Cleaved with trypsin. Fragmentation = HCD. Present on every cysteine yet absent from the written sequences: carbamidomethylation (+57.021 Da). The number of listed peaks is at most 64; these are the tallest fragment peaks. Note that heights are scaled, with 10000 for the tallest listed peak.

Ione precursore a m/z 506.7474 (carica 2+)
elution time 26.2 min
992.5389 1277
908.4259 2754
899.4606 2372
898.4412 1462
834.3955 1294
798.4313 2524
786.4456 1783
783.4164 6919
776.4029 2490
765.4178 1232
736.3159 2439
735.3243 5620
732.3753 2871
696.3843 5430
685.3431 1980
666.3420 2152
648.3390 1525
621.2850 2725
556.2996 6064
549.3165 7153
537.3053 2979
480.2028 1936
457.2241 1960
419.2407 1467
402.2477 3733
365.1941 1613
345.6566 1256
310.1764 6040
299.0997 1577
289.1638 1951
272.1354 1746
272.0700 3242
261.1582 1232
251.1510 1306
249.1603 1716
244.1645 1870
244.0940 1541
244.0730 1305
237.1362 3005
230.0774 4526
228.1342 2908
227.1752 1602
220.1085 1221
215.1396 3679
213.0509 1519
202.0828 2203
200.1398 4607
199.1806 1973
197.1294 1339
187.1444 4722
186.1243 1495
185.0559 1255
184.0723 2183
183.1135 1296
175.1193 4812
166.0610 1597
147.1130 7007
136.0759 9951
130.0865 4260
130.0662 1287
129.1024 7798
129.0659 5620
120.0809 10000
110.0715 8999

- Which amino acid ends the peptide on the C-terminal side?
  Arginine, symbol R.

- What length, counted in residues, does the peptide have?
  Residue count: 8.

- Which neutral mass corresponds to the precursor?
  Multiplying (m/z − 1.00728) by 2 gives a neutral mass of 1011.480 Da.

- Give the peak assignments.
  175.1193 y1
289.1638 y2
402.2477 y3
549.3165 y4
696.3843 y5
783.4164 y6
898.4412 y7
230.0774 b2
272.1354 y2-NH3
213.0509 b2-NH3
299.0997 b3-H2O
202.0828 a2
120.0809 immonium F

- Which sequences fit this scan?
  NDSFFINR (high, 99%)

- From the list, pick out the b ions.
  b2.

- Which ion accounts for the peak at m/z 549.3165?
  The signal at m/z 549.3165 corresponds to y4, namely the last 4 residues (FINR), charge 1+.

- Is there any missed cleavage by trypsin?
  Missed cleavages: none.

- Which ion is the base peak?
  m/z 120.0809 represents immonium F, namely the immonium ion of phenylalanine.